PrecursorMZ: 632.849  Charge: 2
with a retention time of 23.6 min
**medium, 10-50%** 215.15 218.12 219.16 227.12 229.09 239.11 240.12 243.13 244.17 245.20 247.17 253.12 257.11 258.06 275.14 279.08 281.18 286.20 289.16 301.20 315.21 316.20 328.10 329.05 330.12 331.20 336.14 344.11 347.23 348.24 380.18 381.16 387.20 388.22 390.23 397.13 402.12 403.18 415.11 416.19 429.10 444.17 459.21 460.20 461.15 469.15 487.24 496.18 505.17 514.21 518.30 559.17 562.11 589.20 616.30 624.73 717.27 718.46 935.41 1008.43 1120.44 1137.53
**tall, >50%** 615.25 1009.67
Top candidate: KQYQSGIELAK
Confidence: 99%
Molecular formula: C56H93N15O18
Matched intensity: 15%
Backbone bonds with an ion: 5 of 10
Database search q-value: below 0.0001
Precursor neutral mass: 1263.683 Da
Order taken from the database: K1-Q2, Y3-Q4, S5-I7, A10-K11
What each peak is: y2 at 218.12, a2 at 229.09, b2-H2O at 239.11, b2-NH3 at 240.12, b2 at 257.11, y3 at 331.20, b3-H2O at 402.12, b3-NH3 at 403.18, y4 at 460.20, y7 at 717.27, y9 at 1008.43

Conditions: Derived from Bacillus subtilis subsp. subtilis NCIB 3610 = ATCC 6051 = DSM 10. Proteins were cut into peptides with trypsin. Which fragmentation method? HCD. Expect fragment mass errors of up to 0.5 m/z.